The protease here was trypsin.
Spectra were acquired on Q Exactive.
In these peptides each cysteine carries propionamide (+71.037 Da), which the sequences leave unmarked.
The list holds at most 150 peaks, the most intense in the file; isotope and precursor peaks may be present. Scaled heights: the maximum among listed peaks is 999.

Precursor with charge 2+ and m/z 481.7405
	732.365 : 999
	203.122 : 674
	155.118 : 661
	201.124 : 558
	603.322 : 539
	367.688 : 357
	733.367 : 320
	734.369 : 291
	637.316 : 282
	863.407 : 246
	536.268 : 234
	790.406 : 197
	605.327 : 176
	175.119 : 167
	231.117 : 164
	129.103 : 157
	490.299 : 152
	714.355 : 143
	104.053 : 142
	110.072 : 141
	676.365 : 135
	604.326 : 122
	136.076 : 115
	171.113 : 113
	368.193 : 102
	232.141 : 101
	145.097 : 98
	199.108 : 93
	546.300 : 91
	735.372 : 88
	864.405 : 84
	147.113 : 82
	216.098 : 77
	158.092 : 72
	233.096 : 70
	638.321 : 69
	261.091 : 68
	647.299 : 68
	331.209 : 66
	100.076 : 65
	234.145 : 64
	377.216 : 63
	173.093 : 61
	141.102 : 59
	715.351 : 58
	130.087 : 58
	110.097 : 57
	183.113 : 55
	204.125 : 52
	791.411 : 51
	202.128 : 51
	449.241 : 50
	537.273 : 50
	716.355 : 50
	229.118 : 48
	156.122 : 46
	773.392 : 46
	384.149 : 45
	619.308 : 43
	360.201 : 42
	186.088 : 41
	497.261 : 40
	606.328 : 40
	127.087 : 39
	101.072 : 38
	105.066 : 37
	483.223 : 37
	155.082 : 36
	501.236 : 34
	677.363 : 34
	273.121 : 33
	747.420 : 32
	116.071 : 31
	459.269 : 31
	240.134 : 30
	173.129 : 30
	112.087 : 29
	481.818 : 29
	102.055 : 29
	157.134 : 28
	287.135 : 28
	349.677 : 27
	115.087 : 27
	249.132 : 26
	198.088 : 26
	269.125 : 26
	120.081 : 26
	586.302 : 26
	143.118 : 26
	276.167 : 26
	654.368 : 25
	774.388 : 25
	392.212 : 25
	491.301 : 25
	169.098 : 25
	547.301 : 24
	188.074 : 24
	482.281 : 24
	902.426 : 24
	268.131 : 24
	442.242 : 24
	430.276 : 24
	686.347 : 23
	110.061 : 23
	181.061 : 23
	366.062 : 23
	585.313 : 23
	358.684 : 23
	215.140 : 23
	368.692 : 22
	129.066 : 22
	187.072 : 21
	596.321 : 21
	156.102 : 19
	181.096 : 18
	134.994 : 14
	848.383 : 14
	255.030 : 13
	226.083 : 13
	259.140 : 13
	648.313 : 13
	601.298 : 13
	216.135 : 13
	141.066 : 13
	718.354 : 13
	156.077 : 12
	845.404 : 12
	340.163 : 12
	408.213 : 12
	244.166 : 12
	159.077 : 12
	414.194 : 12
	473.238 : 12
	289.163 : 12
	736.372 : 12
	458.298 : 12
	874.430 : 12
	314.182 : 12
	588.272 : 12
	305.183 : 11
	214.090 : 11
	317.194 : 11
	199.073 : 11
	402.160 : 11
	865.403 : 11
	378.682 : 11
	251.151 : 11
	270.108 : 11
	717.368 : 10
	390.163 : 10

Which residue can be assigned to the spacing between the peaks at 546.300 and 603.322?
Gap of 57.022 observed, consistent with residue mass 57.021 for glycine (G).

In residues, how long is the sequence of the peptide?
Length: 9 residues.

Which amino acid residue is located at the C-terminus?
Arginine, symbol R.

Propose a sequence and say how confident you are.
1) VMEGSQVGR (very high, 99%)

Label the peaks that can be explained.
101.072: Imm-Q, 102.055: Imm-E, 104.053: Imm-M, 112.087: Imm-R-NH3, 158.092: y1-NH3, 175.119: y1, 203.122: a2, 204.125: a2 M+1, 231.117: b2, 232.141: y2, 273.121: int GSQ, 314.182: y3-NH3, 331.209: y3, 402.160: int EGSQ, 442.242: y4-NH3, 459.269: y4, 546.300: y5, 547.301: y5 M+1, 585.313: y6-H2O, 603.322: y6, 604.326: y6 M+1, 714.355: y7-H2O, 732.365: y7, 733.367: y7 M+1, 734.369: y7 M+2, 735.372: y7 M+3, 863.407: y8, 864.405: y8 M+1, 865.403: y8 M+2

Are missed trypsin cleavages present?
No missed cleavages.

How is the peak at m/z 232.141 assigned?
That's y2 at m/z 232.141, in other words the last 2 residues (GR), charge 1+.

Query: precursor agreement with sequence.
By calculation the m/z is 481.7398, which means an error of +1.4 ppm.

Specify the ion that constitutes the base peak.
The peak at m/z 732.365 comes from y7, that is, the last 7 residues (EGSQVGR), charge 1+.